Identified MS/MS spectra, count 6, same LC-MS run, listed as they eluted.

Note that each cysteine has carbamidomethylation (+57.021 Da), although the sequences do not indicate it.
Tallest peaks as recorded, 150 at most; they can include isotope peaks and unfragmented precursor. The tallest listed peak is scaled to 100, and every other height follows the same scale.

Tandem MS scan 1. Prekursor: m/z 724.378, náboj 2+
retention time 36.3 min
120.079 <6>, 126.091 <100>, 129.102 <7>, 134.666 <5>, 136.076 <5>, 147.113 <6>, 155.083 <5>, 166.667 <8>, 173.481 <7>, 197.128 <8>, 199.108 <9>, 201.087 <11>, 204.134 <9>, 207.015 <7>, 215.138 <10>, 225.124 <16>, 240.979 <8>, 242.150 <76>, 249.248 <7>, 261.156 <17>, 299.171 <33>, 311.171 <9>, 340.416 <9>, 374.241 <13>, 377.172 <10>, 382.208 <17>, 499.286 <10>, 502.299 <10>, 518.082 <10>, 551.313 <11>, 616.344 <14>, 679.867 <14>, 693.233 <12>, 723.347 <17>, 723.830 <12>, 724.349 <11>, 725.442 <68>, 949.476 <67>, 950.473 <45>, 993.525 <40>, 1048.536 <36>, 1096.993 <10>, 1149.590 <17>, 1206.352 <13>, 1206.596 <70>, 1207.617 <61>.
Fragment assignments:
- 147.113: y1 +K
- 261.156: y2 +N
- 374.241: y3 +I
- 502.299: y4 +Q
- 616.344: y5 +N
- 949.476: y8 +GFE
- 1048.536: y9 +V
- 1149.590: y10 +T
- 1206.596: y11 +G
- 242.150: b2 +[Acetyl]-AK
- 299.171: b3 +G
- 499.286: b5 +TV
- 129.102: y1-H2O
- 225.124: b2-NH3
- 382.208: b4-H2O
- 120.079: immonium F
- 950.473: y8 13C
Sequence: [Acetyl]-AKGTVGFENQINK
Match probability: 0.98
Calculated mass: 1446.7467 Da
Matched intensity: 48%
Organism: Homo sapiens
Order not shown by the fragments: A1-K2, G6-E8

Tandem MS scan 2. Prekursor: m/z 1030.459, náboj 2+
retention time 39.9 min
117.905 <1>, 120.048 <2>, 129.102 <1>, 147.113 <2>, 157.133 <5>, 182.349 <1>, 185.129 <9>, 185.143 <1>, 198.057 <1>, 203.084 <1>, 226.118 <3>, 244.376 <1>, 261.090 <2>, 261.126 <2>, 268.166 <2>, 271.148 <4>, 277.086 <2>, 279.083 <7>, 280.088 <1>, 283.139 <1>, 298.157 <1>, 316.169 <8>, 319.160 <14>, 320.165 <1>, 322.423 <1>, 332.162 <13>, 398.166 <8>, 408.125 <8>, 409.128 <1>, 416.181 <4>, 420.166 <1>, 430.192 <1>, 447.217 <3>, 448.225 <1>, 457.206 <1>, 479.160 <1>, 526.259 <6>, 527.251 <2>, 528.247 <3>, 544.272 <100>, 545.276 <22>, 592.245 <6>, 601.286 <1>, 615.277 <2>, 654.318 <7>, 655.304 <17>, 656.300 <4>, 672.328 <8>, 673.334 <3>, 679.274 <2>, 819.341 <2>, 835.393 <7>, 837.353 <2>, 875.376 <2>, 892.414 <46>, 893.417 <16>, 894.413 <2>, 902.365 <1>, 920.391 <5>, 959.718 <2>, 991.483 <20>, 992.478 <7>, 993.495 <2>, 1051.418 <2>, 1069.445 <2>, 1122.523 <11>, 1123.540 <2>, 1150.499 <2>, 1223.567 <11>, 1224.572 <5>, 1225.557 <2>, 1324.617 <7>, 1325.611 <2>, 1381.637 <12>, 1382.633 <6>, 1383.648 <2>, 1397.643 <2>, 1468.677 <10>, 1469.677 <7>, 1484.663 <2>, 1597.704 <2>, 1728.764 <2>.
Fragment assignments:
- 147.113: y1 +K
- 319.160: y3 +GD
- 447.217: y4 +Q
- 544.272: y5 +P
- 672.328: y6 +Q
- 835.393: y7 +Y
- 892.414: y8 +G
- 991.483: y9 +V
- 1122.523: y10 +M
- 1223.567: y11 +T
- 1324.617: y12 +T
- 1381.637: y13 +G
- 1468.677: y14 +S
- 1597.704: y15 +E
- 1728.764: y16 +M
- 185.129: b2 +AL
- 332.162: b3 +M[Oxidation]
- 592.245: b5 +ME
- 679.274: b6 +S
- 837.353: b8 +GT
- 1069.445: b10 +TM
- 129.102: y1-H2O
- 430.192: y4-NH3
- 526.259: y5-H2O
- 527.251: y5-NH3
- 654.318: y6-H2O
- 655.304: y6-NH3
- 875.376: y8-NH3
- 268.166: b3-CH4SO
- 528.247: b5-CH4SO
- 615.277: b6-CH4SO
- 819.341: b8-H2O
- 920.391: b9-H2O
- 1051.418: b10-H2O
- 1150.499: b11-H2O
- 157.133: a2
- 226.118: int(QP)
- 261.090: int(ME)
- 261.126: int(LM[Oxidation])
- 279.083: int(M[Oxidation]M)
- 283.139: int(PQG)
- 398.166: int(PQGD)
- 408.125: int(M[Oxidation]ME)
- 280.088: int(M[Oxidation]M) 13C
- 320.165: y3 13C
- 409.128: int(M[Oxidation]ME) 13C
- 545.276: y5 13C
- 673.334: y6 13C
- 893.417: y8 13C
- 894.413: y8 13C2
- 992.478: y9 13C
- 1224.572: y11 13C
- 1325.611: y12 13C
- 1382.633: y13 13C
- 1383.648: y13 13C2
- 1469.677: y14 13C
Sequence: ALM[Oxidation]MESGTTMVGYQPQGDK
Match probability: 0.85
Close rivals: ALMM[Oxidation]ESGTTMVGYQPQGDK, 0.10
Calculated mass: 2058.9060 Da
Matched intensity: 90%
Organism: Homo sapiens
Order not shown by the fragments: A1-L2, G17-D18

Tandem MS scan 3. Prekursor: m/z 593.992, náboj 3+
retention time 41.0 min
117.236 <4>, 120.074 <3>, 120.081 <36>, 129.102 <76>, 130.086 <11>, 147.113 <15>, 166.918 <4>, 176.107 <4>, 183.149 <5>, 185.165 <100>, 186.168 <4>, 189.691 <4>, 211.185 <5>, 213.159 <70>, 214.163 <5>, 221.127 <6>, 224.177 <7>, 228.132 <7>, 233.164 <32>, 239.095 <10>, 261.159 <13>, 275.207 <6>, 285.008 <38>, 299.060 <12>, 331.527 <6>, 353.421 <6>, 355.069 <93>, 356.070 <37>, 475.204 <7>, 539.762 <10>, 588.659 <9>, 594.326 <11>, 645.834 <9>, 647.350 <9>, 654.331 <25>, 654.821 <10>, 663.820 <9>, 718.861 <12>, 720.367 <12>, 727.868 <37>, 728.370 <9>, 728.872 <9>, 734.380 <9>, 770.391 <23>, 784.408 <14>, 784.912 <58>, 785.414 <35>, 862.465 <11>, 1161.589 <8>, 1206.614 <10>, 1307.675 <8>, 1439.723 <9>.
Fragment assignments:
- 147.113: y1 +K
- 275.207: y2 +K
- 862.465: y7
- 1206.614: y10 +SEQ
- 1307.675: y11 +T
- 654.331: y11^2
- 727.868: y12^2 +F
- 784.408: y13^2 +L
- 213.159: b2 +LV
- 129.102: y1-H2O
- 130.086: y1-NH3
- 718.861: y12-H2O^2
- 185.165: a2
- 233.164: int(LF-CO)
- 261.159: int(LF)
- 120.081: immonium F
- 186.168: a2 13C
- 214.163: b2 13C
- 728.370: y12^2 13C
- 728.872: y12^2 13C2
Sequence: LVLFTSEQSHYSIKK
Match probability: 0.99
Calculated mass: 1778.9567 Da
Matched intensity: 51%
Organism: Homo sapiens
Order not shown by the fragments: L1-V2, S6-Q8, S9-I13

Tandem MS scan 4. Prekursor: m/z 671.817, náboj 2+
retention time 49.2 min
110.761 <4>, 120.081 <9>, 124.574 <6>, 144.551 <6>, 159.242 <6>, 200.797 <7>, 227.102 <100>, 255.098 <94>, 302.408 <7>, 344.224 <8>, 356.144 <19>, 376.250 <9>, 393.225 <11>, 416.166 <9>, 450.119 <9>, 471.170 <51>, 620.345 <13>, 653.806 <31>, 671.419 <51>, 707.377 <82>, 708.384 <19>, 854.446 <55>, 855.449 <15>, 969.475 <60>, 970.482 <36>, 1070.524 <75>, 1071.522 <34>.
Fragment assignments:
- 393.225: y3 +FAR
- 620.345: y5 +NL
- 707.377: y6 +S
- 854.446: y7 +F
- 969.475: y8 +D
- 1070.524: y9 +T
- 255.098: b2-H2O
- 356.144: b3-H2O
- 471.170: b4-H2O
- 120.081: immonium F
- 708.384: y6 13C
- 855.449: y7 13C
- 970.482: y8 13C
- 1071.522: y9 13C
Sequence: [Acetyl]-TETDFSNLFAR
Match probability: 0.99
Calculated mass: 1341.6201 Da
Matched intensity: 69%
Organism: Homo sapiens
Order not shown by the fragments: T1-E2, N7-L8, F9-R11

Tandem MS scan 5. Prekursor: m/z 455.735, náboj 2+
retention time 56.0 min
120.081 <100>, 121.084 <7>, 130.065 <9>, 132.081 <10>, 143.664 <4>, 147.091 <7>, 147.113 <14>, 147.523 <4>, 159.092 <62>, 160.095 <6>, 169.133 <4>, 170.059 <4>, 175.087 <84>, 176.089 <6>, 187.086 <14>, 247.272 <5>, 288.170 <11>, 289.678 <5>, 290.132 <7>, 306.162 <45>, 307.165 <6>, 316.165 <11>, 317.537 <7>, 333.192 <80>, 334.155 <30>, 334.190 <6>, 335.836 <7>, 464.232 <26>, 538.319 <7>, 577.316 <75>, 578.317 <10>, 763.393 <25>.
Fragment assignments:
- 147.113: y1 +K
- 333.192: y2 +W
- 464.232: y3 +M
- 577.316: y4 +L
- 763.393: y5 +W
- 334.155: b2 +FW
- 316.165: y2-NH3
- 306.162: a2
- 120.081: immonium F
- 159.092: immonium W
- 121.084: immonium F 13C
- 160.095: immonium W 13C
- 307.165: a2 13C
- 578.317: y4 13C
Sequence: FWLMWK
Match probability: 0.99
Calculated mass: 909.4571 Da
Matched intensity: 71%
Organism: Homo sapiens
Order not shown by the fragments: none

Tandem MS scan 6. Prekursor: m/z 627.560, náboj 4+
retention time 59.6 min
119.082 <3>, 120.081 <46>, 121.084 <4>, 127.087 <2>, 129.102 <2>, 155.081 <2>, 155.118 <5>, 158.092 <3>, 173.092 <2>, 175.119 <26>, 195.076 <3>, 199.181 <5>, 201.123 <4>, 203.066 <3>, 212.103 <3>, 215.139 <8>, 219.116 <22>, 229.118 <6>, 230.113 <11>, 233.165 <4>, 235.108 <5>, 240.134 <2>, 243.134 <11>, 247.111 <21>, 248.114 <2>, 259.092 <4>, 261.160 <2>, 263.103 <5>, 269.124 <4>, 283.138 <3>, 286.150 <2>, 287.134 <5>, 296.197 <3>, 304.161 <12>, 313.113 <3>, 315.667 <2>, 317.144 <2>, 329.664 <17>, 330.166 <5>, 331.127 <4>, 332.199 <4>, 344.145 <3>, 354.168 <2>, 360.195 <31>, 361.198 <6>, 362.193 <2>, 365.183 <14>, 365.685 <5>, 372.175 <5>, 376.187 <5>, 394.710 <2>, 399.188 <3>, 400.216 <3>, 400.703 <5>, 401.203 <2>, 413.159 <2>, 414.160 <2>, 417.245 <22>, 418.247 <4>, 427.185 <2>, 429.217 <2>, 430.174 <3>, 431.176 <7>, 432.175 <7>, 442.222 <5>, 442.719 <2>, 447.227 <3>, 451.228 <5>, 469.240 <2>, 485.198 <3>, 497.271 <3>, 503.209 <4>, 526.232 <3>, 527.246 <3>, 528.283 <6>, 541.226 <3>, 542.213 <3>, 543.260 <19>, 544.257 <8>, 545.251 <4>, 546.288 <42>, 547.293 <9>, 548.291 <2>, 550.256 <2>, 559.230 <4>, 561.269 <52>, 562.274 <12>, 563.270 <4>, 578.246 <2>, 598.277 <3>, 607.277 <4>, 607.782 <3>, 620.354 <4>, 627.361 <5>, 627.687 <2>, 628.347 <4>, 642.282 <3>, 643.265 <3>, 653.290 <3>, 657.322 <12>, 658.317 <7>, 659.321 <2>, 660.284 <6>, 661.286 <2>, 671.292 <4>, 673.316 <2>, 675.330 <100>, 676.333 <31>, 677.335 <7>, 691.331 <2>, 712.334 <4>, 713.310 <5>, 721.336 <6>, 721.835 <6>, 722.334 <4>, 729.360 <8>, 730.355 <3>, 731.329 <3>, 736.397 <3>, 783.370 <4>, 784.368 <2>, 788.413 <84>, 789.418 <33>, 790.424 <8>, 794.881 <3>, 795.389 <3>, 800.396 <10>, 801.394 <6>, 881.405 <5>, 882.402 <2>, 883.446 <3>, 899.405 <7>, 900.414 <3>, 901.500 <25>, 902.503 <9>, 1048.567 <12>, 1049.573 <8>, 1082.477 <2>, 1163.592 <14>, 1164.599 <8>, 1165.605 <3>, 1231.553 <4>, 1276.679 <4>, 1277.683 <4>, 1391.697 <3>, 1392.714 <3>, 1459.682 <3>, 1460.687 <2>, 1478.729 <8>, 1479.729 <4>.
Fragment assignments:
- 175.119: y1 +R
- 304.161: y2 +E
- 417.245: y3 +I
- 546.288: y4 +E
- 675.330: y5 +E
- 788.413: y6 +I
- 394.710: y6^2
- 901.500: y7 +L
- 1048.567: y8 +F
- 1163.592: y9 +D
- 1276.679: y10 +I
- 1391.697: y11 +D
- 1478.729: y12 +S
- 247.111: b2 +M[Oxidation]V
- 360.195: b3 +I
- 447.227: b4 +S
- 561.269: b5 +N
- 658.317: b6 +P
- 729.360: b7 +A
- 800.396: b8 +A
- 1231.553: b12
- 1459.682: b14 +ID
- 158.092: y1-NH3
- 286.150: y2-H2O
- 287.134: y2-NH3
- 400.216: y3-NH3
- 528.283: y4-H2O
- 657.322: y5-H2O
- 795.389: y13-NH3^2
- 296.197: b3-CH4SO
- 429.217: b4-H2O
- 497.271: b5-CH4SO
- 543.260: b5-H2O
- 712.334: b7-NH3
- 736.397: b8-CH4SO
- 783.370: b8-NH3
- 219.116: a2
- 332.199: a3
- 155.081: int(AT-H2O)
- 173.092: int(AT)
- 201.123: int(IS)
- 203.066: int(SD)
- 212.103: int(NP)
- 215.139: int(IE-CO)
- 229.118: int(DI)
- 230.113: int(TQ)
- 233.165: int(FL-CO)
- 235.108: int(DF-CO)
- 240.134: int(PAA)
- 243.134: int(IE)
- 259.092: int(EE)
- 261.160: int(FL)
- 263.103: int(DF)
- 283.138: int(NPA)
- 313.113: int(QSD-H2O)
- 317.144: int(TQS)
- 331.127: int(QSD)
- 344.145: int(DID)
- 354.168: int(IEE-H2O)
- 372.175: int(IEE)
- 376.187: int(IDF)
- 431.176: int(SDID)
- 432.175: int(TQSD)
- 469.240: int(PAATQ)
- 120.081: immonium F
- 121.084: immonium F 13C
- 248.114: b2 13C
- 361.198: b3 13C
- 418.247: y3 13C
- 547.293: y4 13C
- 562.274: b5 13C
- 659.321: b6 13C
- 676.333: y5 13C
- 677.335: y5 13C2
- 784.368: b8-NH3 13C
- 789.418: y6 13C
- 790.424: y6 13C2
- 801.394: b8 13C
- 902.503: y7 13C
- 1049.573: y8 13C
- 1164.599: y9 13C
- 1165.605: y9 13C2
- 1277.683: y10 13C
- 1460.687: b14 13C
- 1479.729: y12 13C
Sequence: M[Oxidation]VISNPAATQSDIDFLIEEIER
Match probability: 0.99
Calculated mass: 2506.2261 Da
Matched intensity: 78%
Organism: Homo sapiens
Order not shown by the fragments: M1-V2, T9-Q10

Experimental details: Organism of origin: Homo sapiens. The protein sample was treated with trypsin for digestion. These are HCD spectra.